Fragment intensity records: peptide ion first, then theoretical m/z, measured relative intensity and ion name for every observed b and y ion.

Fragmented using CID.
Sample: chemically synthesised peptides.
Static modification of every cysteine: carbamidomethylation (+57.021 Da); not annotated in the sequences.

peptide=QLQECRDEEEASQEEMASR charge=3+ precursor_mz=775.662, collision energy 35
-----
722.314  1000 (y6)
937.404  907 (y8)
1042.418  655 (y17++)
593.271  617 (y5)
694.791  550 (b11++)
1032.418  450 (b17++)
996.899  446 (b16++)
913.868  439 (y15++)
850.372  431 (y7)
1008.441  424 (y9)
866.858  419 (b14++)
931.379  383 (b15++)
464.229  354 (y4)
978.389  312 (y16++)
659.272  305 (b10++)
659.282  305 (b5)
1075.934  252 (b18++)
738.307  218 (b12++)
802.336  204 (b13++)
333.188  200 (y3)
1137.484  153 (y10)
262.151  152 (y2)
469.206  109 (y8++)
530.230  97 (b8++)
1395.569  90 (y12)
1059.452  76 (b8)
698.288  74 (y12++)
425.690  72 (y7++)
1388.575  55 (b11)
569.246  53 (y10++)
1317.538  52 (b10)
504.724  49 (y9++)
1266.527  47 (y11)
370.208  47 (b3)
930.410  47 (b7)
1188.495  45 (b9)
242.150  38 (b2)
499.251  36 (b4)
1475.607  36 (b12)
815.383  27 (b6)
1098.960  26 (y18++)
297.139  18 (y5++)
232.618  4 (y4++)
1603.665  4 (b13)
1510.596  4 (y13)
1732.708  1 (b14)
-----

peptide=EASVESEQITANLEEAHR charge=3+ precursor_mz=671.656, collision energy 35
-----
813.890  1000 (y14++)
749.368  747 (y13++)
906.940  172 (y16++)
641.300  72 (y5)
641.331  72 (y11++)
705.852  66 (y12++)
520.760  42 (y9++)
577.302  42 (y10++)
470.236  15 (y8++)
434.717  11 (y7++)
512.258  9 (y4)
516.230  7 (b5)
387.187  7 (b4)
288.119  6 (b3)
201.087  5 (b2)
383.215  5 (y3)
939.464  5 (y8)
603.262  3 (b6)
973.447  3 (b9)
312.178  2 (y2)
256.632  2 (y4++)
732.305  2 (b7)
1040.512  2 (y9)
942.458  2 (y17++)
868.427  1 (y7)
321.154  1 (y5++)
754.384  1 (y6)
919.924  1 (b17++)
860.363  1 (b8)
1145.532  1 (b11)
192.111  1 (y3++)
-----

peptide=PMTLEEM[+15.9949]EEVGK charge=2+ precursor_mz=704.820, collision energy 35
-----
1180.540  1000 (y10)
966.408  728 (y8)
837.366  452 (y7)
1079.493  407 (y9)
1205.506  365 (b10)
1106.438  218 (b9)
572.275  206 (b5)
330.148  196 (b3)
229.101  152 (b2)
303.203  116 (y3)
561.288  113 (y5)
977.395  108 (b8)
432.245  100 (y4)
443.232  98 (b4)
1311.581  96 (y11)
1262.528  67 (b11)
656.294  64 (y11++)
590.774  61 (y10++)
848.353  55 (b7)
204.134  51 (y2)
540.250  36 (y9++)
708.323  8 (y6)
419.187  5 (y7++)
-----

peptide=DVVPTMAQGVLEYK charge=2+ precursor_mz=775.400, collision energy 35
-----
618.818  1000 (y11++)
1236.629  277 (y11)
668.352  179 (y12++)
907.488  60 (y8)
314.171  42 (b3)
708.393  42 (y6)
717.887  39 (y13++)
552.303  34 (y4)
998.498  33 (b10)
836.451  29 (y7)
1111.582  24 (b11)
714.349  21 (b7)
643.312  21 (b6)
1240.624  20 (b12)
842.408  20 (b8)
310.176  20 (y2)
1038.529  17 (y9)
1403.688  17 (b13)
439.219  14 (y3)
1139.577  10 (y10)
899.429  6 (b9)
1335.698  6 (y12)
651.371  5 (y5)
411.224  4 (b4)
512.271  3 (b5)
570.292  3 (y10++)
519.768  2 (y9++)
215.103  1 (b2)
-----